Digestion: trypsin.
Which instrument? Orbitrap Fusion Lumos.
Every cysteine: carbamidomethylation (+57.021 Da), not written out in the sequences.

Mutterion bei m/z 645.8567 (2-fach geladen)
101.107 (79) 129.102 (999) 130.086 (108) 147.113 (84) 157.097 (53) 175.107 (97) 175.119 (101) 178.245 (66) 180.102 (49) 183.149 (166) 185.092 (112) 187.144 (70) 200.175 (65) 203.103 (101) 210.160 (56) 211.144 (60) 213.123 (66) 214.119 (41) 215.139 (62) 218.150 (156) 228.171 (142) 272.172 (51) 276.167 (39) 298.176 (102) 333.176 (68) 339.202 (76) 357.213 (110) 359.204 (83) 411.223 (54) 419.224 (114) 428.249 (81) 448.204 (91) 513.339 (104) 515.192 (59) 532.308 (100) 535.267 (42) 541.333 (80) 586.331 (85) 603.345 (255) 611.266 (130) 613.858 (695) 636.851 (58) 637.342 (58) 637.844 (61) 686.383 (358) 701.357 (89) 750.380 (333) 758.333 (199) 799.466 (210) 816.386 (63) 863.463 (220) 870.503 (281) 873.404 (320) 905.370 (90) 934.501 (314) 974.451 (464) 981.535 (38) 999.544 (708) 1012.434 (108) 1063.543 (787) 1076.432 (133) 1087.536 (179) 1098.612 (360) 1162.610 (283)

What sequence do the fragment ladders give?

The 2+ precursor ion, m/z 645.8567, has neutral mass 1289.699 Da.

For the y series, read from the C-terminus and start from water plus a proton (19.018):
y1 175.119: +156.101 = R
y2 276.167: +101.048 = T
y3 419.224: +143.057 = E(+14.02)
y4 532.308: +113.084 = L/I
y5 603.345: +71.037 = A
y6 750.380: +147.035 = M(+15.99)
y7 863.463: +113.083 = L/I
y8 934.501: +71.038 = A
y9 1063.543: +129.042 = E
y10 1162.610: +99.067 = V
From the final y ion to the full peptide (MH+): 128.10 = K

The b ladder begins at 1.007 (a proton) and is read from the N-terminus:
b2 228.171: +227.164 = a gap, perhaps K + V
b3 357.213: +129.042 = E
b4 428.249: +71.036 = A
b5 541.333: +113.084 = L/I

The peptide assignment is KVEAIM[+15.9949]AIE[+14.0157]TR, for which the calculated mass is 1289.701 Da. Caveat: nothing in these steps tells L from I.

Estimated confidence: 0.90
Ion assignments:
101.107	a1
175.119	y1
200.175	a2
210.160	b2-H2O
211.144	b2-NH3
228.171	b2
276.167	y2
339.202	b3-H2O
357.213	b3
411.223	b4-NH3
419.224	y3
428.249	b4
513.339	a5
532.308	y4
541.333	b5
603.345	y5
613.858	precursor-CH4SO 2+
636.851	precursor-H2O 2+
637.342	precursor-NH3 2+
637.844	precursor-NH3 2+ isotope
686.383	y6-CH4SO
750.380	y6
799.466	y7-CH4SO
863.463	y7
870.503	y8-CH4SO
934.501	y8
999.544	y9-CH4SO
1063.543	y9
1098.612	y10-CH4SO
1162.610	y10